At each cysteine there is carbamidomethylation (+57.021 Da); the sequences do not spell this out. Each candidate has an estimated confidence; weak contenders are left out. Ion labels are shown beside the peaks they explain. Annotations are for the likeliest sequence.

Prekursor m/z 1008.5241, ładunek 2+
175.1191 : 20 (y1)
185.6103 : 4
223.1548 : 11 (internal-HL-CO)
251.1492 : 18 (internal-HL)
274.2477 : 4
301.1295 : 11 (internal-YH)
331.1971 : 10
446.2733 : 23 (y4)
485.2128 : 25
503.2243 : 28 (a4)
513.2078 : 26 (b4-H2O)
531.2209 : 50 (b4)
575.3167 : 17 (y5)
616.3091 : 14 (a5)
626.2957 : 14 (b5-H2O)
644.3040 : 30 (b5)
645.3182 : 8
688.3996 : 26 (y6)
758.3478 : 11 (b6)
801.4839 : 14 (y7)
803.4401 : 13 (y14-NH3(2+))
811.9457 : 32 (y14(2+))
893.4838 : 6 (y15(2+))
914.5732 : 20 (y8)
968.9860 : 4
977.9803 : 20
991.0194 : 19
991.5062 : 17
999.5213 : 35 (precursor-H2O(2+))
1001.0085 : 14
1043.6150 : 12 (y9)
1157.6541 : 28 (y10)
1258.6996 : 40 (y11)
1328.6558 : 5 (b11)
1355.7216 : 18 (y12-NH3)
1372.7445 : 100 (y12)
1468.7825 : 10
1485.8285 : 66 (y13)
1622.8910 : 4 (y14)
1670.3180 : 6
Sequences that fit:
1) ETYHLNTNELILETAVR | 0.99
Modified residues: none
Calculated monoisotopic mass: 2015.0324 Da
Share of listed intensity explained: 83%
Cleavages seen: 13 of 16
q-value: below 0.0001
From protein: Stretchin-Mlck, isoform R (Strn-Mlck, A1ZA73)
Position in protein: 1076-1092
Taxon: Drosophila melanogaster
Precursor neutral mass: 2015.034 Da
Residues the ladder does not order: E1-T2, T14-V16

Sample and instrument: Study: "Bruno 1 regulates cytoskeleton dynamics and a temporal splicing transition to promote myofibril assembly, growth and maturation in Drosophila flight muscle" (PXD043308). The sample was obtained from Drosophila melanogaster. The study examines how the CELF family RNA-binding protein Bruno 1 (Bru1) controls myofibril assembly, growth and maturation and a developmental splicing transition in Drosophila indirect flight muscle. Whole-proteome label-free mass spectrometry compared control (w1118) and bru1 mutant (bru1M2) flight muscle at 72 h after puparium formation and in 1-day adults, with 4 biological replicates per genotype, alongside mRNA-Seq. Sample details: material: flight muscle. The proteins had been digested by trypsin. Data were collected with HCD fragmentation on Q Exactive HF.